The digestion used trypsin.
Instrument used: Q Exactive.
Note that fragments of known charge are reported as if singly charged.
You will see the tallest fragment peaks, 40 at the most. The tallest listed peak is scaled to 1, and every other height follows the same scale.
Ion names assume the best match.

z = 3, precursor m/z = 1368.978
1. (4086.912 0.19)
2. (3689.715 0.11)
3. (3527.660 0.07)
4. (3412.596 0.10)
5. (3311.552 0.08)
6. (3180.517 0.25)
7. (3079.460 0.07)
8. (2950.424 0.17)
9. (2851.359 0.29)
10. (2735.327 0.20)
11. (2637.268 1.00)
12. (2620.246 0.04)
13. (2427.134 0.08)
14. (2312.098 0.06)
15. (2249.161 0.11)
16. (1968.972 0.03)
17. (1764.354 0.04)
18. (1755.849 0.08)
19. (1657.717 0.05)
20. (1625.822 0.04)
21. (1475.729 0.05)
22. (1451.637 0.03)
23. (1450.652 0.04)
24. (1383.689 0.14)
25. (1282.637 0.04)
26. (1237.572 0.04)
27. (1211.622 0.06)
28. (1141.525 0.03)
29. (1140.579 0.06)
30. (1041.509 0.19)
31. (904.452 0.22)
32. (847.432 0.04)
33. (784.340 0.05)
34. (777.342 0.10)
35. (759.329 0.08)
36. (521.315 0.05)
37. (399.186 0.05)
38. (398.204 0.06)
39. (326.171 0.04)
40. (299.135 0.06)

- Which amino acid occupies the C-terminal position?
  Lysine, i.e. K.

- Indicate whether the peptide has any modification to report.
  No reportable modification.

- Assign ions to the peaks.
  521.315  y4
847.432  y7 +PND
904.452  y8 +G
1041.509  y9 +H
1140.579  y10 +V
1211.622  y11 +A
1282.637  y12 +A
1383.689  y13 +T
1625.822  y15 +EI
1968.972  y18 +DVE
2312.098  y21 +VED
2427.134  y22 +D
2637.268  y24 +PI
2851.359  y26 +DV
2950.424  y27 +V
1475.729  y27^2
3079.460  y28 +E
3180.517  y29 +T
3311.552  y30 +M
3412.596  y31 +T
3689.715  y33 +YN
2620.246  y24-17
299.135  b3-18
398.204  b4-18
399.186  b4-17
777.342  b7-17
1450.652  b13-18
1451.637  b13-17
326.171  internal PID

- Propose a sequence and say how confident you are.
  QSTVYNTMTEVDVPIDVEDDVEEITAAVHGPNDQFVK (high, 99%)

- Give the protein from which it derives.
  Calponin-homology (CH) domain-containing protein (NEMVEDRAFT_v1g240553, A7RTE6), residues 838 to 874.

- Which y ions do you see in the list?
  y4, y7, y8, y9, y10, y11, y12, y13, y15, y18, y21, y22, y24, y26, y27, y28, y29, y30, y31 and y33.